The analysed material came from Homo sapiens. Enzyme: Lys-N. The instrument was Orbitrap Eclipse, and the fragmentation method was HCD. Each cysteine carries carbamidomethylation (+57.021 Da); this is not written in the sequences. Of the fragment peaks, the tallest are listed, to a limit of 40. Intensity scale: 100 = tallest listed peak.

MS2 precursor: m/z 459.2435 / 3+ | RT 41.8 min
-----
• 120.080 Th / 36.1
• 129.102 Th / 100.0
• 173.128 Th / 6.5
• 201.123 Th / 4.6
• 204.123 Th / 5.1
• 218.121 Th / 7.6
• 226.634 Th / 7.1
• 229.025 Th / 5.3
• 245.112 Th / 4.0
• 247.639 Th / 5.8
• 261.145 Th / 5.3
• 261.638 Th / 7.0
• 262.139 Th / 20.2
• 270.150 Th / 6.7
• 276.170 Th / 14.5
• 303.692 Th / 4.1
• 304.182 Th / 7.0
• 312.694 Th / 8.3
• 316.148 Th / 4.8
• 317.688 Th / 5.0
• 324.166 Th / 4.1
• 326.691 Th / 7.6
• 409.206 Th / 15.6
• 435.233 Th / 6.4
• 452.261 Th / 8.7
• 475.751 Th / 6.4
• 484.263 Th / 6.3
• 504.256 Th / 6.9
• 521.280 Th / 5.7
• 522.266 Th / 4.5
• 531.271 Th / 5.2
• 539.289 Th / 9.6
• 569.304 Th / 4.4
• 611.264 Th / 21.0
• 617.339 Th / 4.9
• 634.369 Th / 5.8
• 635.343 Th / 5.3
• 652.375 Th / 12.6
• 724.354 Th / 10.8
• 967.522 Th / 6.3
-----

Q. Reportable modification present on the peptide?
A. No, none to report.

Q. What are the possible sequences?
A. KSVHSLISDFKD
Assignment confidence: confident, 99%

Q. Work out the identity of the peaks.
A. 120.080 Imm-F | 173.128 internal-SL-CO | 201.123 internal-SL | 218.121 b4-NH3^2+ | 226.634 b4^2+ | 245.112 y2-NH3 | 261.145 b5-H2O^2+ | 261.638 b5-NH3^2+ | 262.139 y2 | 270.150 b5^2+ | 276.170 internal-FK | 316.148 internal-ISD | 317.688 b6-H2O^2+ | 324.166 internal-SVH | 326.691 b6^2+ | 409.206 y3 | 435.233 b4-NH3 | 452.261 b4 | 475.751 b9-NH3^2+ | 484.263 b9^2+ | 521.280 b5-H2O | 522.266 b5-NH3 | 531.271 y9^2+ | 539.289 b5 | 611.264 y5 | 634.369 b6-H2O | 635.343 b6-NH3 | 652.375 b6 | 724.354 y6 | 967.522 b9

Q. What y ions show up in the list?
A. y2, y3, y5, y6 and y9.

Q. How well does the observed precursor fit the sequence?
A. Theoretical m/z 459.2454; mass error -4.1 ppm.

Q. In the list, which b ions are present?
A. b4, b5, b6 and b9.